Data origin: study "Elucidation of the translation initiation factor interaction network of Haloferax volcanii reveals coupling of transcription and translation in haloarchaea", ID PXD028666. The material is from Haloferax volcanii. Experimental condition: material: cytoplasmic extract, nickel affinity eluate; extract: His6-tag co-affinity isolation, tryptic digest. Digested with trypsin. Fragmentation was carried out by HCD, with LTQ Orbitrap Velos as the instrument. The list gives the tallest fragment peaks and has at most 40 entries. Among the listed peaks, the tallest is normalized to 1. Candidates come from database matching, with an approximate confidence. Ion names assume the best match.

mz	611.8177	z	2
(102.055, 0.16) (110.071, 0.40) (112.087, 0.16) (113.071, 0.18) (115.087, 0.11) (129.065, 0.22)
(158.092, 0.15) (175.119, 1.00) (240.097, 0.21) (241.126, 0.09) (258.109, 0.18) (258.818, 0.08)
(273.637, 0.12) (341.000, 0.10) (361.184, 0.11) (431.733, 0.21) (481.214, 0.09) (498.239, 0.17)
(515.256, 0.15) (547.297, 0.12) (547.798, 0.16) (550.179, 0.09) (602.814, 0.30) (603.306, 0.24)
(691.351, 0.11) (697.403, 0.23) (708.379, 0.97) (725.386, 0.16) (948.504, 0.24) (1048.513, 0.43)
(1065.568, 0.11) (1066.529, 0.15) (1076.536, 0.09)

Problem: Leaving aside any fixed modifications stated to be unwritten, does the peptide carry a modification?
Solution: None.

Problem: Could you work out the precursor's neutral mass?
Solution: 1221.621 Da, the result of (m/z minus 1.00728) times 2.

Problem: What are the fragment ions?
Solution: 102.055 (a1); 110.071 (immonium H); 112.087 (immonium R-NH3); 158.092 (y1-NH3); 175.119 (y1); 240.097 (b2-H2O); 258.109 (b2); 361.184 (y3); 431.733 (b7^2); 481.214 (y4-NH3); 498.239 (y4); 515.256 (b4); 547.297 (y9^2); 547.798 (y9^2 iso1); 602.814 (precursor-H2O^2); 603.306 (precursor-NH3^2); 691.351 (y6-NH3); 697.403 (a6); 708.379 (y6); 725.386 (b6); 948.504 (y8-NH3); 1048.513 (b9)

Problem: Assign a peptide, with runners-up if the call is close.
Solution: EQTRPIHADR
Assignment confidence: secure, 99%